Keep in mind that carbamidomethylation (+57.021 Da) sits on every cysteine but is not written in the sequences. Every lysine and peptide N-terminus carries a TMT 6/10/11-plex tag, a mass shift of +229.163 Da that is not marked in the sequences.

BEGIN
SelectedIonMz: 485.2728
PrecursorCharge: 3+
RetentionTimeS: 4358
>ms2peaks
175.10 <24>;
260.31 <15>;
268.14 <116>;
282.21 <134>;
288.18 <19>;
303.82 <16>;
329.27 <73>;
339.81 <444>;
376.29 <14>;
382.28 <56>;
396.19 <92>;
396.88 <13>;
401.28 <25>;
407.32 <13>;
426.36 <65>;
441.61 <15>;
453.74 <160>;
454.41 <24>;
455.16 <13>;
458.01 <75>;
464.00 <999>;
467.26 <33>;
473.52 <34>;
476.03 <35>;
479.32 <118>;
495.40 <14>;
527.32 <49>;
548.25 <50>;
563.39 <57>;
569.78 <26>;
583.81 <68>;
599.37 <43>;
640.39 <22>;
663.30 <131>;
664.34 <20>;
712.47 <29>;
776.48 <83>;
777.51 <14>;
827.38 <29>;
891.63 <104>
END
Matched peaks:
- 175.10: y1 +R
- 401.28: y3 +LL
- 548.25: y4 +M(ox)
- 663.30: y5 +D
- 776.48: y6 +L
- 891.63: y7 +D
- 329.27: b1 +V
- 426.36: b2 +P
- 282.21: b3 2+ +H
- 339.81: b4 2+ +D
- 396.19: b5 2+ +L
- 453.74: b6 2+ +D
- 527.32: b7 2+ +M(ox)
- 583.81: b8 2+ +L
- 640.39: b9 2+ +L
- 479.32: p-H2O 3+
- 664.34: y5 isotope
- 777.51: y6 isotope
Shortlist:
#1 VPHDLDM(ox)LLR, probability 99%
PTMs: oxidation on M7
Elemental formula: C61[13C]4H109N16[15N]O18S
Theoretical neutral mass: 1452.7962 Da
Precursor error: +0.3 ppm
Explained intensity: 50%
Cleavages seen: 9 of 9
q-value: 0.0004
Species: Homo sapiens
Residues whose order the peaks leave open: none

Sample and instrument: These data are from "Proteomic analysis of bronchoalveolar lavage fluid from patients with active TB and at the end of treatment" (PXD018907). Sampled organism(s): Homo sapiens. BALF supernatant filtered, concentrated, albumin/IgG depleted, acetone precipitated, FASP trypsin digestion, TMT 10-plex labelling, pooled, C18 StageTip high-pH fractionation (10 fractions); nanoLC C18, Orbitrap Fusion Lumos, positive DDA SPS-MS3. Sample details: material: bronchoalveolar lavage fluid supernatant; mixed groups: active TB pretreatment and end of treatment in one TMT set; extract: albumin and IgG depleted, C18 StageTip fractionated peptides; fraction: fraction 5. The sample was digested using trypsin. Setup: Orbitrap Fusion Lumos, CID. The fragment scans are low resolution (about ±0.5 m/z).